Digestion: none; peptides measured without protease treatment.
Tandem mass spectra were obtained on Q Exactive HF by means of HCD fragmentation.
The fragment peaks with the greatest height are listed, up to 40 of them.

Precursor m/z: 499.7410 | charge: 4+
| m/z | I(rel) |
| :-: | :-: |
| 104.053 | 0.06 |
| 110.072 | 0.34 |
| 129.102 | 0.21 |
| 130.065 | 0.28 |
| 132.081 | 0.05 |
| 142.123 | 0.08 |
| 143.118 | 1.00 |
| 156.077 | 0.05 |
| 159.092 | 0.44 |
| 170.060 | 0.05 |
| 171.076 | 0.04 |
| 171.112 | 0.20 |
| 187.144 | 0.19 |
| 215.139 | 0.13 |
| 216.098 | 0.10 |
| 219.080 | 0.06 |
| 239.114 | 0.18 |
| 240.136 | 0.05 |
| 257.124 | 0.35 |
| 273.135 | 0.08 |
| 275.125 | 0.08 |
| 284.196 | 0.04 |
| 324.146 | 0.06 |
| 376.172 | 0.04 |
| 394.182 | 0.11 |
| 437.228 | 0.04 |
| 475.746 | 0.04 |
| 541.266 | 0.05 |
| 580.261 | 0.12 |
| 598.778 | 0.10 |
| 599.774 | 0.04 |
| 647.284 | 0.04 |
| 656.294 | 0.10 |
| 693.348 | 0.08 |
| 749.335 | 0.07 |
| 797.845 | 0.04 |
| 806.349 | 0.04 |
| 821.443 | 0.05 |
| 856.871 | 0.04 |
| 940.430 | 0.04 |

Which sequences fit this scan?
GIITNWDDMEKIWHHT
Estimated confidence: very high
Next best: none found

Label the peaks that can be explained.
[(143.118, "a2"), (159.092, "Imm-W"), (257.124, "y2"), (110.072, "Imm-H"), (171.112, "b2"), (187.144, "int IT-CO"), (239.114, "y2-H2O"), (215.139, "int IT"), (580.261, "y4"), (394.182, "y3"), (598.778, "y9 2+"), (216.098, "int TN"), (656.294, "y10 2+"), (275.125, "int HH"), (693.348, "y5"), (749.335, "y11 2+"), (104.053, "Imm-M"), (324.146, "int WH"), (541.266, "y8 2+"), (821.443, "y6"), (797.845, "y12-NH3 2+"), (806.349, "y12 2+"), (647.284, "y10-H2O 2+"), (856.871, "y13 2+"), (284.196, "b3"), (437.228, "int IWH"), (376.172, "y3-H2O"), (475.746, "y7 2+")]

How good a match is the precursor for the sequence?
By calculation the m/z is 499.7400, which means an error of +2.0 ppm.

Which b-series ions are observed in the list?
b2 and b3.

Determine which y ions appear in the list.
y2, y3, y4, y5, y6, y7, y8, y9, y10, y11, y12 and y13.